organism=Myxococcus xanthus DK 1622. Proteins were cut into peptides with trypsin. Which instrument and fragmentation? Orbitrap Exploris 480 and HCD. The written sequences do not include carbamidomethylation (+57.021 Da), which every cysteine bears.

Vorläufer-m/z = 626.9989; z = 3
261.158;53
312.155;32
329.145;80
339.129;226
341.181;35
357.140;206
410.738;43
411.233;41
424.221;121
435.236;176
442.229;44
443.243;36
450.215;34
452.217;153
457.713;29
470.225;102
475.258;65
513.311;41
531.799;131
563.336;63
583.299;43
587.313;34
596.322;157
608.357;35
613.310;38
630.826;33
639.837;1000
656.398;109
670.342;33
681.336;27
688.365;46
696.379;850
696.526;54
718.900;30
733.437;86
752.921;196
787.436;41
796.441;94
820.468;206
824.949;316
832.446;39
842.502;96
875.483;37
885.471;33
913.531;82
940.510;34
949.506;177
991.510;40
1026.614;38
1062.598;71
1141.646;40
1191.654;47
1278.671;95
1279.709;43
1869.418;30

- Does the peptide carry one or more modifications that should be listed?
  No reportable modification.

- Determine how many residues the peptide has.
  Peptide length = 17 residues.

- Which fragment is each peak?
  435.24 [y(3)], 563.34 [y(4)], 733.44 [y(6)], 820.47 [y(7)], 410.74 [y(7)++], 949.51 [y(8)], 475.26 [y(8)++], 1062.60 [y(9)], 531.80 [y(9)++], 1191.65 [y(10)], 596.32 [y(10)++], 1278.67 [y(11)], 639.84 [y(11)++], 696.38 [y(12)++], 752.92 [y(13)++], 796.44 [y(14)++], 824.95 [y(15)++], 875.48 [y(16)++], 587.31 [y(10)-H2O++], 630.83 [y(11)-H2O++], 787.44 [y(14)-H2O++], 357.14 [b(4)-H2O], 470.23 [b(5)-H2O], 583.30 [b(6)-H2O], 670.34 [b(7)-H2O]

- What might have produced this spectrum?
  ETGSLLSELESGLKPYR (confidence 99%)
Probable second peptide in the scan: IDLASVPDALLK/2 at m/z 627.87, with 656.40 [y(6)], 842.50 [y(8)], 913.53 [y(9)], 1026.61 [y(10)], 1141.65 [y(11)]